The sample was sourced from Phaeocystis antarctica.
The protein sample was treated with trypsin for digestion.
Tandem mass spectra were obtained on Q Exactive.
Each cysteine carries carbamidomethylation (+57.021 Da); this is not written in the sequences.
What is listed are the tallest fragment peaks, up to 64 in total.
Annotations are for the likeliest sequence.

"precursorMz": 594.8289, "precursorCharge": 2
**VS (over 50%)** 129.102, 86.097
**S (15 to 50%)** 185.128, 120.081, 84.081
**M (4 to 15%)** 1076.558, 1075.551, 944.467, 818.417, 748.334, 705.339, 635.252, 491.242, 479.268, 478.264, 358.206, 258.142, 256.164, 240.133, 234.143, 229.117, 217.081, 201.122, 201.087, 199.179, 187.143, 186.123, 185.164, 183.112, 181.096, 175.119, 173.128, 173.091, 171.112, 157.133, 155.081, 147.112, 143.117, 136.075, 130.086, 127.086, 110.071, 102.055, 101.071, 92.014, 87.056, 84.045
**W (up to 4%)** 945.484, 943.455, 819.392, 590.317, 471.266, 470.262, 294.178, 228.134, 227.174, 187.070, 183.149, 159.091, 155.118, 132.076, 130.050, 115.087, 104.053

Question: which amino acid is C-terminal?
That is lysine (K).

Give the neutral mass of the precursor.
M = (m/z − 1.00728) × 2 = 1187.643 Da.

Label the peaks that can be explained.
84.05	E-H2O immonium
84.08	K-NH3 immonium
86.10	L/I immonium
101.07	Q immonium
102.06	E immonium
129.10	y1-H2O
130.09	y1-NH3
143.12	a2
147.11	y1
171.11	b2
234.14	y2
240.13	b3-H2O
258.14	b3
491.24	y4
590.32	y5
705.34	y6
818.42	y7
1075.55	y10
1076.56	y10 13C

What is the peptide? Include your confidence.
IGSLLDVQESK (99%)

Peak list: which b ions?
b2 and b3.

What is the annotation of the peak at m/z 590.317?
m/z 590.317 = y5; the last 5 residues (VQESK), charge 1+.

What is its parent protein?
Mago nashi (PANT1444_LOCUS4193, A0A7S0E6J8), residues 125 to 135.

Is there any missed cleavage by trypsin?
No.